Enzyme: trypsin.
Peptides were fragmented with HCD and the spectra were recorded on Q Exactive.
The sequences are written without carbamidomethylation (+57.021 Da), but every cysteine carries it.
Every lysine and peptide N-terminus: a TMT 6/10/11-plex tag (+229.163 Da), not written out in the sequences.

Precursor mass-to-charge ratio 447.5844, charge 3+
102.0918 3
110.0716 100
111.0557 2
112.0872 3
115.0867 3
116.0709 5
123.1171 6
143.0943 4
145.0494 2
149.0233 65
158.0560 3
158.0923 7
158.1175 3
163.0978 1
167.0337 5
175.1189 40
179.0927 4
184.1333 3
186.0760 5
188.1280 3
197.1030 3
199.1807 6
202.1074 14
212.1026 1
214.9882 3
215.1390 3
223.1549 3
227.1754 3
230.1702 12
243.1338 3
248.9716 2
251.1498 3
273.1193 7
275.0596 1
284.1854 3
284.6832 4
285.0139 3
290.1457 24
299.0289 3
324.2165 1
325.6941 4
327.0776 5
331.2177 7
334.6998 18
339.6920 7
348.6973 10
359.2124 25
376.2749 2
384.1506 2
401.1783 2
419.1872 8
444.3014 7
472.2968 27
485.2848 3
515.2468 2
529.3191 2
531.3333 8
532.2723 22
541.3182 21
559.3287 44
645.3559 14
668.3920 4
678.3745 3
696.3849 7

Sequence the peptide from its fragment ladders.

The precursor is at m/z 447.5844, its charge is 3+, and its neutral mass is 1339.731 Da.

y series, C-terminal end first, starting from the mass of water plus a proton (19.018):
y1 175.1189: +156.1011 = R
y2 290.1457: +115.0268 = D
y3 419.1872: +129.0415 = E
y4 532.2723: +113.0851 = L/I
y5 645.3559: +113.0836 = L/I
Step from the final y ion to the whole peptide (MH+): 695.38 = residues not identified by this step

b series, N-terminal residue first, counted from a proton (1.007):
b1 359.2124: +358.2051 = E with the terminal +229.16
b2 472.2968: +113.0844 = L/I
b3 559.3287: +87.0319 = S
b4 696.3849: +137.0562 = H

The assignment is ELSHLLEDR, and calculation gives its mass as 1339.730 Da. The ladders do not distinguish L from I.

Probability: 0.99
Fragment annotation:
* 175.12 = y1
* 290.15 = y2
* 419.19 = y3
* 532.27 = y4
* 645.36 = y5
* 359.21 = b1
* 472.30 = b2
* 559.33 = b3
* 696.38 = b4
* 348.70 = b4^2
* 158.09 = y1-NH3
* 273.12 = y2-NH3
* 401.18 = y3-H2O
* 515.25 = y4-NH3
* 541.32 = b3-H2O
* 678.37 = b4-H2O
* 339.69 = b4-H2O^2
* 331.22 = a1
* 444.30 = a2
* 531.33 = a3
* 668.39 = a4
* 199.18 = int. LL-CO
* 215.14 = int. LE-CO
* 223.15 = int. HL-CO
* 227.18 = int. LL
* 243.13 = int. LE
* 251.15 = int. HL
* 110.07 = imm H
* 112.09 = imm R-NH3
* 230.17 = cleaved tag